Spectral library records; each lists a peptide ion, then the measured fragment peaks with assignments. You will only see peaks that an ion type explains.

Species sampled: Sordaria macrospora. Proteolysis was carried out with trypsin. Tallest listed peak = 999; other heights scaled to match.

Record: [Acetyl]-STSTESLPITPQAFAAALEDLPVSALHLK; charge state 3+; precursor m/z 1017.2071
-----
211.140[159] <internal LP>
213.086[338] <b2-H2O>
226.118[207] <internal PQ>
231.097[57] <b2>
297.154[213] <internal PQA>
300.119[634] <b3-H2O>
312.192[377] <internal PIT>
318.130[278] <b3>
397.253[163] <y3>
401.167[999] <b4-H2O>
419.177[159] <b4>
444.223[118] <internal PQAF>
530.209[677] <b5-H2O>
548.214[54] <b5>
586.292[80] <internal PQAFAA>
617.239[762] <b6-H2O>
668.407[112] <y6>
864.531[730] <y8>
977.605[508] <y9>
996.037[131] <y19(2+)>
996.548[271] <y19(2+) isotope>
1092.626[151] <y10>
1143.123[80] <y22-NH3(2+)>
1151.648[78] <y22(2+)>
1221.673[366] <y11>
1334.746[650] <y12>
1405.813[490] <y13>
1476.812[689] <y14>
1547.849[373] <y15>
1548.863[397] <y15 isotope>
1694.935[161] <y16>
1695.951[200] <y16 isotope>
1765.967[189] <y17>
1991.050[651] <y19>
-----
How sure: almost certain

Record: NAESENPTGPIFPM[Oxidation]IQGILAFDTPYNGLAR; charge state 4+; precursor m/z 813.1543
-----
245.096[140] <internal PM[Oxidation]>
246.156[26] <y2>
263.102[42] <internal FD>
284.198[26] <internal GIL>
299.171[24] <internal IQG>
315.129[70] <b3>
331.125[32] <internal SEN>
334.139[26] <internal AFD>
358.179[84] <internal PM[Oxidation]I>
364.150[34] <internal FDT>
402.162[23] <b4>
416.262[60] <y4>
466.267[74] <internal PTGPI>
486.238[107] <internal PM[Oxidation]IQ>
530.305[122] <y5>
531.203[26] <b5>
543.259[84] <internal PM[Oxidation]IQG>
613.334[97] <internal PTGPIF>
628.224[53] <b6-NH3>
645.246[111] <b6>
656.342[122] <internal PM[Oxidation]IQGI>
693.368[144] <y6>
773.389[37] <y7-NH3>
790.421[999] <y7>
825.332[25] <b8-H2O>
826.326[33] <b8-NH3>
843.344[38] <b8>
873.458[30] <y8-H2O>
882.353[32] <b9-H2O>
883.341[75] <b9-NH3>
891.469[417] <y8>
1006.493[350] <y9>
1093.482[40] <b11-NH3>
1110.506[115] <b11>
1135.549[71] <y10-H2O>
1153.560[320] <y10>
1206.574[72] <y11-H2O>
1224.600[323] <y11>
1257.572[108] <b12>
1319.658[36] <y12-H2O>
1337.680[155] <y12>
1507.777[38] <y14>
-----
How sure: almost certain

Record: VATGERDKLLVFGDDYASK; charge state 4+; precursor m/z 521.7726
-----
145.097[57] <internal AT-CO>
147.113[89] <y1>
171.113[263] <b2>
173.092[74] <internal AT>
185.165[101] <internal LV-CO>
199.181[232] <internal LL-CO>
213.161[36] <internal LV>
216.134[62] <y2-H2O>
227.176[77] <internal LL>
234.145[219] <y2>
305.182[185] <y3>
435.151[63] <internal FGDD>
451.699[51] <y8(2+)>
468.244[233] <y4>
476.760[50] <b9-H2O(2+)>
542.315[78] <b10(2+)>
583.271[166] <y5>
638.659[86] <y17(3+)>
662.335[110] <y18(3+)>
698.299[171] <y6>
755.322[665] <y7>
884.378[78] <y8-H2O>
902.388[999] <y8>
1001.454[380] <y9>
1083.603[70] <b10>
1114.525[69] <y10>
1616.811[65] <b15>
-----
How sure: almost certain

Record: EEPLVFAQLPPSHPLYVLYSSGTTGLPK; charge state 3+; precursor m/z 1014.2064
-----
226.155[24] <y2-H2O>
231.098[29] <a2>
244.165[164] <y2>
259.093[57] <b2>
310.212[90] <internal PLV>
338.134[77] <b3-H2O>
347.170[53] <internal FAQ>
356.145[36] <b3>
414.270[12] <y4>
419.203[60] <internal PPSH>
451.219[75] <b4-H2O>
457.279[25] <internal PLVF>
460.255[28] <internal FAQL>
469.231[49] <b4>
528.314[32] <internal PLVFA>
550.289[61] <b5-H2O>
568.300[91] <b5>
629.337[13] <internal PPSHPL>
656.380[48] <internal PLVFAQ>
697.348[30] <b6-H2O>
715.365[22] <b6>
847.451[51] <y9>
1010.512[72] <y10>
1027.537[36] <b9>
1064.063[15] <y20(2+)>
1123.603[55] <y11>
1124.587[28] <b10>
1222.663[24] <y12>
1237.142[60] <y23(2+)>
1595.871[203] <y15>
1916.993[45] <y18>
2013.069[51] <b18-H2O>
2014.041[999] <y19>
2237.153[53] <y21-H2O>
-----
How sure: almost certain

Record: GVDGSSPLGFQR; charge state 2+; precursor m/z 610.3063
-----
86.096[79] <immonium L/I>
101.071[56] <immonium Q>
120.081[104] <immonium F>
129.102[735] <a2>
145.061[17] <internal GS>
157.097[341] <b2>
173.056[46] <internal DG>
175.121[74] <y1>
185.091[19] <internal SP>
214.083[23] <internal GSS-H2O>
232.091[19] <internal GSS>
242.078[59] <internal DGS-H2O>
260.088[57] <internal DGS>
272.122[99] <b3>
303.179[79] <y2>
359.157[16] <internal VDGS>
359.206[97] <y6(2+)>
398.163[21] <b5-H2O>
402.720[20] <y7(2+)>
450.246[57] <y3>
485.201[21] <b6-H2O>
507.267[283] <y4>
620.351[84] <y5>
700.375[34] <y6-NH3>
717.403[999] <y6>
804.434[495] <y7>
891.468[185] <y8>
948.489[329] <y9>
1063.516[395] <y10>
-----
How sure: almost certain

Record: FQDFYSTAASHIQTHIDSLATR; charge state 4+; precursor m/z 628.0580
-----
175.119[251] <y1>
201.123[92] <internal SL>
225.098[135] <internal SH>
229.116[62] <internal ID>
235.107[973] <internal DF-CO>
244.093[234] <internal QD>
251.150[59] <internal HI>
259.107[345] <b2-NH3>
263.103[411] <internal DF>
276.133[557] <b2>
296.134[76] <internal ASH>
347.203[102] <y3>
374.134[90] <b3-NH3>
391.161[350] <b3>
547.319[577] <y5>
603.636[78] <y17(3+)>
662.347[615] <y6>
775.425[519] <y7>
810.920[232] <y15(2+)>
861.450[123] <y16(2+)>
912.477[219] <y8>
1013.530[420] <y9>
1141.599[563] <y10>
1254.667[257] <y11>
1391.725[246] <y12>
1478.769[508] <y13>
1808.910[999] <y17>
-----
How sure: almost certain